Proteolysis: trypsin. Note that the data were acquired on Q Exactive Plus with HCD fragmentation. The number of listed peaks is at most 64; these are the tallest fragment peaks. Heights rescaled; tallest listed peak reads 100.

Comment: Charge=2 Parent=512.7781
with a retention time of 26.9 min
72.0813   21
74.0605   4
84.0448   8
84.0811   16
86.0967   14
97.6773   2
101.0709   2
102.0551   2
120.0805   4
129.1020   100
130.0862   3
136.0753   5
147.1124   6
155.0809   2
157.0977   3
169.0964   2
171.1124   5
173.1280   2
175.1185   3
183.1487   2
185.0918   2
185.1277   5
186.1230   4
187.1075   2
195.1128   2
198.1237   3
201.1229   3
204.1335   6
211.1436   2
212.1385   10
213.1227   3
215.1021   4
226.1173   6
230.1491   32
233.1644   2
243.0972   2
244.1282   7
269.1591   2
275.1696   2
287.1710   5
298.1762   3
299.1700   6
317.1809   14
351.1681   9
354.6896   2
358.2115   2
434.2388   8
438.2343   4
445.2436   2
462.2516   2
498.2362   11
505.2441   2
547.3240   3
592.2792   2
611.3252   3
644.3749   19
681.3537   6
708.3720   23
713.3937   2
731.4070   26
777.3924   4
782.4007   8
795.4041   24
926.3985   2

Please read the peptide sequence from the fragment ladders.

Converting the precursor at m/z 512.7781 (2+) to neutral mass gives 1023.542 Da.

y ladder, read from the C-terminal end, beginning with water plus a proton (19.018):
y1 147.1124: +128.0946 = K
y2 204.1335: +57.0211 = G
y3 351.1681: +147.0346 = M(+15.99)
y4 498.2362: +147.0681 = F
y5 611.3252: +113.0890 = L/I
y6 708.3720: +97.0468 = P
y7 795.4041: +87.0321 = S
Mass difference, last y ion to MH+: 229.14 = a gap that fits K + T (order open)

b ladder, read from the N-terminal end, beginning with a proton (1.007):
b2 230.1491: +229.1418 = a gap that fits K + T (order open)
b3 317.1809: +87.0318 = S

Partial sequence: {229.1418}SPLFM[+15.9949]GK. Any L could be I.

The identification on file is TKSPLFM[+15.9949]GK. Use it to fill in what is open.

229.1418 Da is TK, whose residues add up to 229.143.
Total: 1023.542 Da calculated, 1023.542 Da from the precursor.

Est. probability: 0.99
Annotation:
147.1124,y(1) +K
204.1335,y(2) +G
351.1681,y(3) +M[+15.9949]
498.2362,y(4) +F
611.3252,y(5) +L
708.3720,y(6) +P
354.6896,y(6)^2+
795.4041,y(7) +S
462.2516,y(8)^2+ +K
230.1491,b(2) +TK
317.1809,b(3) +S
129.1020,y(1)-H2O
130.0862,y(1)-NH3
186.1230,y(2)-H2O
187.1075,y(2)-NH3
287.1710,y(3)-CH4SO
434.2388,y(4)-CH4SO
547.3240,y(5)-CH4SO
644.3749,y(6)-CH4SO
731.4070,y(7)-CH4SO
777.3924,y(7)-H2O
212.1385,b(2)-H2O
213.1227,b(2)-NH3
299.1700,b(3)-H2O
74.0605,a(1)
298.1762,internal SPL
358.2115,internal PLF
445.2436,internal SPLF
505.2441,internal PLFM[+15.9949]
84.0811,imm. K-NH3
86.0967,imm. L/I
120.0805,imm. F